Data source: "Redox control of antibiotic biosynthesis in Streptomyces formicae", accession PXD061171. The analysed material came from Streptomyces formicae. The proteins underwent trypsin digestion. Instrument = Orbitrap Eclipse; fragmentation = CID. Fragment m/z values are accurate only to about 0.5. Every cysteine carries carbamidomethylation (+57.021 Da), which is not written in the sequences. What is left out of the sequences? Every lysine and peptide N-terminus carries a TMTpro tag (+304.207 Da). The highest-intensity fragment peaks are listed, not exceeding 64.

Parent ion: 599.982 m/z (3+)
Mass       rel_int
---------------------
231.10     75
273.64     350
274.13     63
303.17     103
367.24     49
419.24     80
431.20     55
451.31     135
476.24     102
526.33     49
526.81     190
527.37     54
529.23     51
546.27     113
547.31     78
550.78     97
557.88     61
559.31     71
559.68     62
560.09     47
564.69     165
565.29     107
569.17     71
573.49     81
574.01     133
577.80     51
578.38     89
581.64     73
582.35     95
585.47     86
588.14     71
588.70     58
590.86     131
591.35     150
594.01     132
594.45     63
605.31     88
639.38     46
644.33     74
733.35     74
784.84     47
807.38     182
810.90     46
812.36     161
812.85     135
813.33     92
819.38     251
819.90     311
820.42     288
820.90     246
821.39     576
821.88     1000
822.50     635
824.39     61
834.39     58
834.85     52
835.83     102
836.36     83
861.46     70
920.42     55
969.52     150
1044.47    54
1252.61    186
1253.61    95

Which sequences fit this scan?
GGWQQLYDTNRR
Probability correct: 99%

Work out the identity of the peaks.
y4 (546.27), y4²⁺ (273.64), y6 (824.39), b2 (419.24), b3 (605.31), b3²⁺ (303.17), b4 (733.35), b5 (861.46), b8 (1252.61), b11²⁺ (812.36), y4-NH3 (529.23), y5-NH3 (644.33), y6-NH3 (807.38), y7-NH3 (920.42), precursor-H2O³⁺ (594.01), b8+i (1253.61)

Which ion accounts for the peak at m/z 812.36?
What appears at m/z 812.36 is b11²⁺, namely the first 11 residues (GGWQQLYDTNR), charge 2+.

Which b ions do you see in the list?
b2, b3, b4, b5, b8 and b11.

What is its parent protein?
Putative secreted protein (KY5_7364, A0A291QLE7), residues 189 to 200.